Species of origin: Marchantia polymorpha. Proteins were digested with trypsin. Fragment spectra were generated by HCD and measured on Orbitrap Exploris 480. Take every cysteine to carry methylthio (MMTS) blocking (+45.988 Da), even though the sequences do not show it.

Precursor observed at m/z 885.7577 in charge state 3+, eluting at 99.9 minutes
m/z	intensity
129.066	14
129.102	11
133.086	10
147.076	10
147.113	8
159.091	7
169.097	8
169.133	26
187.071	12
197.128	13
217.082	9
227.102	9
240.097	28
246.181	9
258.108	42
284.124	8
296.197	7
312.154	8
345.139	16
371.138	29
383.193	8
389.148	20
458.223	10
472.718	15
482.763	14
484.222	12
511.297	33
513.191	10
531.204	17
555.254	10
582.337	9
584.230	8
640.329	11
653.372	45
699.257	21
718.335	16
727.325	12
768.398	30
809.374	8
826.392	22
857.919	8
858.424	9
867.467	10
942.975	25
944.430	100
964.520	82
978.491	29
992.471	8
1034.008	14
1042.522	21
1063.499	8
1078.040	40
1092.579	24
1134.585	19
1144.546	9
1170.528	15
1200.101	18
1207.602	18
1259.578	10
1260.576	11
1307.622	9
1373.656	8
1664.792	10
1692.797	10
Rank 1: QSEGEPVVSEQLLDSLPEGNADDVK (90%)
Molecular formula: C111H179N29O46; Error: -1.7 ppm; Share of listed intensity explained: 30%; Cleavages seen: 11 of 24; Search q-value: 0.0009; Protein match: TATA element modulatory factor 1 TATA binding domain-containing protein (AXG93_3017s1040, A0A176WHG9); Protein positions: 167-191; Species: Marchantia polymorpha; Observed mass: 2654.251 Da
Ion assignments:
mz,ion
147.113,y(1)
246.181,y(2)
718.335,y(7)
944.430,y(9)
472.718,y(9)++
1144.546,y(11)
1259.578,y(12)
345.139,b(3)
531.204,b(5)
727.325,b(7)
826.392,b(8)
1170.528,b(11)
129.102,y(1)-H2O
458.223,y(4)-H2O
513.191,b(5)-H2O
809.374,b(8)-NH3
284.124,internal GEP
296.197,internal PVV
383.193,internal GEPV
584.230,internal PEGNAD
640.329,internal PVVSEQ
1260.576,y(12) 13C